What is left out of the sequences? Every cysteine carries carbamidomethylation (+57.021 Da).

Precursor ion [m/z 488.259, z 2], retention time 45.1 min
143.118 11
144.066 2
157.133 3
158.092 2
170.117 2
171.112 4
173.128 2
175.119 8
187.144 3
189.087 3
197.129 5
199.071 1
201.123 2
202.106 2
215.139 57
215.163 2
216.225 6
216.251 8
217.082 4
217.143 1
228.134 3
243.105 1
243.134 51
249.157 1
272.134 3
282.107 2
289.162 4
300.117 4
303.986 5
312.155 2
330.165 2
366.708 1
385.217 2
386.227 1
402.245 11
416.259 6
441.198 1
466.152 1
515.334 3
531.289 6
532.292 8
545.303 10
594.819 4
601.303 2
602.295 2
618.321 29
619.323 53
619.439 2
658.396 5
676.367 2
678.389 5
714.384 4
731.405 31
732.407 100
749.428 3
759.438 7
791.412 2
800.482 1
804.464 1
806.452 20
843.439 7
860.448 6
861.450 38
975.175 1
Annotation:
175.119 → y1
416.259 → y4
545.303 → y5
658.396 → y6
759.438 → y7
217.082 → b2
158.092 → y1-NH3
199.071 → b2-H2O
300.117 → b3-H2O
189.087 → a2
Proposed peptides: {"DTTLEGLAR": "90%"}
Mods: none; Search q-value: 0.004; Protein's organism: Danio rerio; Measured neutral mass: 974.503 Da; Residues whose order the peaks leave open: D1-T2, G6-A8
Probably mixed in: IEISELNR (2+, m/z 487.27): b2 243.134, y2 289.162, y3 402.245, y4 531.289, y5 618.321, y6 731.405, y7 860.448

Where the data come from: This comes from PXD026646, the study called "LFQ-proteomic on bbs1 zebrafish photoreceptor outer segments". The sample under study is from Danio rerio. Conditions of this sample: material: photoreceptor outer segments (retina); genotype: bbs1 knockout; time: adult, 5 months; extract: sucrose gradient enriched outer segments. Peptides were produced with trypsin as the protease. MS/MS on Q Exactive HF, fragmentation by HCD.